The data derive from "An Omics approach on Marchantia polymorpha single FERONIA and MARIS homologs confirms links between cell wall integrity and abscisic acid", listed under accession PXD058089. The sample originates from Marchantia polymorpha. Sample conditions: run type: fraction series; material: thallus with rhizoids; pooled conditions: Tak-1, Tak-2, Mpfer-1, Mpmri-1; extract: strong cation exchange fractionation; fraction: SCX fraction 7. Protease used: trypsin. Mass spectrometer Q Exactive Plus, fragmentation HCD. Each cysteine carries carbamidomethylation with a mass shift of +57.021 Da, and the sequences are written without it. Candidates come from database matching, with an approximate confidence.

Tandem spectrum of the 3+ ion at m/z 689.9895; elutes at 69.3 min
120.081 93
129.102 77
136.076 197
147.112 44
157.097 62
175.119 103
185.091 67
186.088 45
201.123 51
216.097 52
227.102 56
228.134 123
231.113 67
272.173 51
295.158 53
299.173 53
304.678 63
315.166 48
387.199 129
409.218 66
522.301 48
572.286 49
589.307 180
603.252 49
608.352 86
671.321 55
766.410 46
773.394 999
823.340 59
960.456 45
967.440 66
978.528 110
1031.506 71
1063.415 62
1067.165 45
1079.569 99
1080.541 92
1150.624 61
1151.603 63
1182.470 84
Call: SSGQGYGPGYGNGLPSPYGPR
Estimated probability: 90%
PTMs: none
Theoretical neutral mass: 2066.9446 Da
Share of listed intensity explained: 52%
Cleavages seen: 5 of 20
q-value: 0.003
Protein's organism: Marchantia polymorpha
Neutral mass: 2066.947 Da
Ion assignments: 136.076: imm. Y, 157.097: int. PS-CO, 175.119: y1, 185.091: int. PS, 186.088: int. GQ, 272.173: y2, 295.158: y5²⁺, 387.199: y7²⁺, 572.286: y5-NH3, 589.307: y5, 773.394: y7, 1182.470: b13